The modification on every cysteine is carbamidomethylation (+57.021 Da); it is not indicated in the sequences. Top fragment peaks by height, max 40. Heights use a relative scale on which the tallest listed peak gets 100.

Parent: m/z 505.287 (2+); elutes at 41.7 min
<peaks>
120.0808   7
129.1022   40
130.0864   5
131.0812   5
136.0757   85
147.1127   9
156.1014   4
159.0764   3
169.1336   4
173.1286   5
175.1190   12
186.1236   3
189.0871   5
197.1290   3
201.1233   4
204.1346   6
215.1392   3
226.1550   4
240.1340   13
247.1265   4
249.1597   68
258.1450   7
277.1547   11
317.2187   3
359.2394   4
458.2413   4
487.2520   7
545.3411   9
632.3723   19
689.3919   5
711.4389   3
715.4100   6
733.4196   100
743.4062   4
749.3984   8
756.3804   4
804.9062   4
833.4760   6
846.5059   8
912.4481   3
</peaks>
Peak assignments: y7+ 733.42; immonium Y 136.08; a2+ 249.16; y6+ 632.37; int. SVA-H2O 240.13; y1+ 175.12; b2+ 277.15; y5+ 545.34; y8+ 846.51; int. SVA 258.15; y7-H2O+ 715.41; int. TS 189.09; y3+ 359.24; int. IT-H2O 197.13; int. IT 215.14
Top candidate: YITSSVALR (0.99)
Molecular formula: C45H76N12O14
Calculated mass: 1008.5604 Da
Taxon: Fervidobacterium pennivorans
Precursor neutral mass: 1008.559 Da
Residues whose order the peaks leave open: S5-V6, A7-L8

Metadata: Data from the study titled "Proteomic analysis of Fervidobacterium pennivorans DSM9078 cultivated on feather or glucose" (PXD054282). Sample species: Fervidobacterium pennivorans DSM 9078. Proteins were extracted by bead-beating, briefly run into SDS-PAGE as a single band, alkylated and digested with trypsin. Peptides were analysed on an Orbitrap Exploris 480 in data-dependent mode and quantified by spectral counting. The sample: strain: DSM 9078; genome: CP003260. Digestion protease: trypsin. Spectra were acquired on Orbitrap Exploris 480.